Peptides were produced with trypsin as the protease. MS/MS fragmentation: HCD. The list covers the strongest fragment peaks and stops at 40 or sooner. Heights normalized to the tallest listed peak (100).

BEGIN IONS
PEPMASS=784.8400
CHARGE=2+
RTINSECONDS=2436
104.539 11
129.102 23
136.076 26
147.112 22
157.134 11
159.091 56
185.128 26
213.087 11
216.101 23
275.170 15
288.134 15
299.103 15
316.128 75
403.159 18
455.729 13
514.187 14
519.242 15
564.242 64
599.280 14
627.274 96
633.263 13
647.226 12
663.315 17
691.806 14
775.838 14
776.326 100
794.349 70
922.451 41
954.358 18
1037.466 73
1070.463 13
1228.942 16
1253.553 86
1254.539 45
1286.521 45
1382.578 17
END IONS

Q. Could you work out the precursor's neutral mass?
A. The value is 1567.665 Da, the product of (m/z − 1.00728) and 2.

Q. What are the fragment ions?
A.
- 147.112: y(1)+
- 275.170: y(2)+
- 564.242: y(4)+
- 663.315: y(5)+
- 794.349: y(6)+
- 922.451: y(7)+
- 1037.466: y(8)+
- 519.242: y(8)++
- 1253.553: y(10)+
- 627.274: y(10)++
- 1382.578: y(11)+
- 691.806: y(11)++
- 316.128: b(2)+
- 403.159: b(3)+
- 647.226: b(5)+
- 129.102: y(1)-H2O+
- 514.187: b(4)-H2O+
- 288.134: a(2)+
- 775.838: p-H2O++
- 776.326: p-NH3++
- 159.091: W immonium

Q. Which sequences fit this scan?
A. WESEN[+0.9840]KMVC[+57.0215]EQK
Reliability: confident, 99%